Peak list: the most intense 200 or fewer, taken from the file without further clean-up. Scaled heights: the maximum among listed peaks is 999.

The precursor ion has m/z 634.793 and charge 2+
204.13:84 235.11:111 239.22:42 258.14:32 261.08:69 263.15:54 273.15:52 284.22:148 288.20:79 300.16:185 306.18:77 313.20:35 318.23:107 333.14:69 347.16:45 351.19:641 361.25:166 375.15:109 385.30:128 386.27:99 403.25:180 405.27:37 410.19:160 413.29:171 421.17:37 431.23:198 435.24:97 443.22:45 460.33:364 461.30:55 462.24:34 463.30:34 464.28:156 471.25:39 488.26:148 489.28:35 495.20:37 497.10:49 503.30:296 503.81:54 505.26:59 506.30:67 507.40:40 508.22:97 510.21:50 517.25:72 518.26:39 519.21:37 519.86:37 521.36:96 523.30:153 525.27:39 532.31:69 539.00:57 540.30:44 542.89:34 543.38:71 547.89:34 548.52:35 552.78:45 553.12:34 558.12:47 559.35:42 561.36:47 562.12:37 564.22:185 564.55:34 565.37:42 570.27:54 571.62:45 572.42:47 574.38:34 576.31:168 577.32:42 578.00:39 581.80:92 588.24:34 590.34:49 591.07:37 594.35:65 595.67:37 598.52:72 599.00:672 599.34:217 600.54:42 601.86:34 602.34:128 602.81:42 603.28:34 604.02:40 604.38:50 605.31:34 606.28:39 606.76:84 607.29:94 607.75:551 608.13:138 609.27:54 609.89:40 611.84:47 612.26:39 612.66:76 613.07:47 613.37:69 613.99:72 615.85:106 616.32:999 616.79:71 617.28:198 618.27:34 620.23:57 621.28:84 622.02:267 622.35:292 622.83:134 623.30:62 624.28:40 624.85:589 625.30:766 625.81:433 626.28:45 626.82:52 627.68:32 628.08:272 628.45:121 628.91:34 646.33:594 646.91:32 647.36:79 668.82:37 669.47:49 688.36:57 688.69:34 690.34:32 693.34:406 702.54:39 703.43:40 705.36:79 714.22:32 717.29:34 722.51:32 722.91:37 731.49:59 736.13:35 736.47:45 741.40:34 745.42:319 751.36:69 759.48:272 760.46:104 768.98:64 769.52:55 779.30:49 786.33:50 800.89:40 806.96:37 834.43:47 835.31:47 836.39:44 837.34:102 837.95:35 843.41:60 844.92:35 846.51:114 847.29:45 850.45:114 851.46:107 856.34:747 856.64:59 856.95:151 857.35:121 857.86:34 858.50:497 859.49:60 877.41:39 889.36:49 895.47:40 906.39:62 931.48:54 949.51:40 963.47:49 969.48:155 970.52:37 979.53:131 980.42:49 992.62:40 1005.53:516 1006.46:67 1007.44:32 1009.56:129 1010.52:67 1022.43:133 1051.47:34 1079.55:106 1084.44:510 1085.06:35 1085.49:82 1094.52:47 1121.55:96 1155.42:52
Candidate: IADLYEEEMR
Confidence in the match: high, 90%
PTMs: none
Formula: C54H85N13O20S
Calculated mass: 1267.5755 Da
Share of listed intensity explained: 18%
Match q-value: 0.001
Precursor neutral mass: 1267.571 Da
Stretches of unproven order: I1-A2
Peak annotations: b3 = 300.16 | y2 = 306.18 | a4 = 385.30 | b4 = 413.29 | y3 = 435.24 | y4 = 564.22 | b5 = 576.31 | b5 M+1 = 577.32 | prec-18^2+ = 625.30 | y5 = 693.34 | b6 = 705.36 | b7 = 834.43 | y6 = 856.34 | b8 = 963.47 | y7 = 969.48 | y7 M+1 = 970.52 | y8 = 1084.44 | b9 = 1094.52

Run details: Digestion protease: trypsin. MS2 resolution: low (0.5 m/z tolerance).